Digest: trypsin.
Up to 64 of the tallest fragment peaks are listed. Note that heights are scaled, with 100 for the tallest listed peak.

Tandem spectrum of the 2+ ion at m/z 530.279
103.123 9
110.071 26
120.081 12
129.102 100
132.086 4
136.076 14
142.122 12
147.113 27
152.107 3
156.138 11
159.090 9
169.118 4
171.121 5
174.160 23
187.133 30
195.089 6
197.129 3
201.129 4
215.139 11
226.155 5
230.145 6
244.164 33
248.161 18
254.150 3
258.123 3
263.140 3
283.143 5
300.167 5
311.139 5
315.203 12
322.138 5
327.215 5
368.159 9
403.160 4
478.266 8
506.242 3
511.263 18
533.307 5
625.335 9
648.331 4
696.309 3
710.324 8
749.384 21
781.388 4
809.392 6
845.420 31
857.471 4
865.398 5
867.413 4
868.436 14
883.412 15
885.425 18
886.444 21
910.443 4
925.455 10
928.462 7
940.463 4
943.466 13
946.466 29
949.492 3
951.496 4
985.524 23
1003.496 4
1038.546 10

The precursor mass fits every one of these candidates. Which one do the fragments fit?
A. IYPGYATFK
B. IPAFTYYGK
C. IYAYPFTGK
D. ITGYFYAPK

Candidate D: ITGYFYAPK.

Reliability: confident, 99%
Labelled peaks: 129.102 (y1-H2O), 244.164 (y2), 845.420 (y7), 946.466 (y8), 147.113 (y1), 136.076 (immonium Y), 120.081 (immonium F), 315.203 (y3), 215.139 (b2), 625.335 (y5), 368.159 (GYF internal), 478.266 (y4), 928.462 (y8-H2O), 322.138 (TGY internal), 226.155 (y2-H2O), 254.150 (b3-H2O), 197.129 (b2-H2O)